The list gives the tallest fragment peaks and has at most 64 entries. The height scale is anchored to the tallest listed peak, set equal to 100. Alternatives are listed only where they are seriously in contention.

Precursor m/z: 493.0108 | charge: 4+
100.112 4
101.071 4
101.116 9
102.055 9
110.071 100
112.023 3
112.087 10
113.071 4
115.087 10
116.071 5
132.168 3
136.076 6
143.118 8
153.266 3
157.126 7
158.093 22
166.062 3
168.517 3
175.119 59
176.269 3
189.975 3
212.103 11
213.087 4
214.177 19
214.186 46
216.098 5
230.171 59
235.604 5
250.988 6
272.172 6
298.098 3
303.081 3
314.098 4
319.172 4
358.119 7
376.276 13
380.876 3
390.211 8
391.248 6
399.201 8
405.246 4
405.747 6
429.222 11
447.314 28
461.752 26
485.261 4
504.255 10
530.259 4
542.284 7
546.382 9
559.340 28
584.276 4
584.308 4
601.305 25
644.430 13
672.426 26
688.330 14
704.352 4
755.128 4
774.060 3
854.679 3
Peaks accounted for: 110.07 (imm(H)), 112.09 (imm(R-NH3)), 158.09 (y1-NH3), 175.12 (y1), 212.10 (internal-PN), 216.10 (internal-NT), 230.17 (whole tag), 298.10 (internal-HC[Carbamidomethyl]), 319.17 (y3), 390.21 (y4), 405.25 (b5 2+), 485.26 (b6 2+), 504.26 (y5), 542.28 (b7 2+), 559.34 (b3), 584.28 (y6-NH3), 601.31 (y6), 644.43 (a4), 672.43 (b4)
Assignment: [TMT6plex]-KSNIHC[Carbamidomethyl]NTIAPNAGSR
Chance of being right: 75%
Alternatives: K[TMT6plex]SNIHC[Carbamidomethyl]NTIAPNAGSR 20%
Protein: Peroxisomal multifunctional enzyme type 2 (HSD17B4, P51659) | Residues: 184-199 | Species: Homo sapiens

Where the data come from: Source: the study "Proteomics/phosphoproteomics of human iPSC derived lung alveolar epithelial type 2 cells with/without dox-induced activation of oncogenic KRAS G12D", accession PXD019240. In terms of species, the sample is from Homo sapiens. Conditions of this sample: strain: iPSC line with NKX2-1 GFP and SFTPC tdTomato reporters; material: iPSC-derived alveolar epithelial type 2 cells; genotype: doxycycline-inducible KRAS G12D in AAVS1; extract: whole proteome; tmt mix: doxycycline vs vehicle. Peptides were produced with trypsin as the protease. Acquisition instrument: Q Exactive HF-X. Charge deconvolution was applied to those fragments whose charge was readable.